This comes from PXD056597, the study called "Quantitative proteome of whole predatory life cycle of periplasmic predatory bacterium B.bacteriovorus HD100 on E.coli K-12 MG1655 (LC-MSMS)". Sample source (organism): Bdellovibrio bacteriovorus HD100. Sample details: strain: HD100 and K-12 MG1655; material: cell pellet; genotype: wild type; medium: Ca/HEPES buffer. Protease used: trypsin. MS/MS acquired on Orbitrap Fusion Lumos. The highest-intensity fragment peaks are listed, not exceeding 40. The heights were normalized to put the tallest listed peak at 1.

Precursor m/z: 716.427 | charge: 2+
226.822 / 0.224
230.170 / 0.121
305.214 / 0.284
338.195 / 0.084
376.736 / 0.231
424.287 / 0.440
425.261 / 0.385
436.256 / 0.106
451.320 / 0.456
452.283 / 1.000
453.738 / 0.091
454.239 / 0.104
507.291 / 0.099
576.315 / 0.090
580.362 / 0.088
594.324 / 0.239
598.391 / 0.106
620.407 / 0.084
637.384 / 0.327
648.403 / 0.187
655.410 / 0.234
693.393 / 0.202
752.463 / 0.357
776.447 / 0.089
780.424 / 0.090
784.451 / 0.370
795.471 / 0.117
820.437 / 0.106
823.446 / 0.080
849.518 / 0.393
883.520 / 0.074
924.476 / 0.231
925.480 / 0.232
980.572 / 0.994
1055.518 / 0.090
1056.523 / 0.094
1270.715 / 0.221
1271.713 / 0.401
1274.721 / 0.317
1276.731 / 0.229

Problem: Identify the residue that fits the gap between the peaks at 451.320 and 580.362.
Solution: Taking the difference yields 129.042, in agreement with glutamate (E), residue mass 129.043.

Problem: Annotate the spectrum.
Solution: {"305.214": "intact tag", "424.287": "a1", "451.320": "y1", "452.283": "b1", "580.362": "y2", "620.407": "a3", "637.384": "y3", "648.403": "b3", "784.451": "y4", "795.471": "b4", "883.520": "y5", "980.572": "y6"}

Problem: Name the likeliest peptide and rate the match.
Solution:
1) (tmtpro)-FPVFGEK(tmtpro), 99%
Another precursor seems to contribute: (tmtpro)-MASVSSGMQLPPGFK(tmtpro) (3+), giving b2 507.291, b3 594.324, y2 598.391, y3 655.410, b4 693.393, y4 752.463, b5 780.424, y5 849.518, b7 924.476, b8 1055.518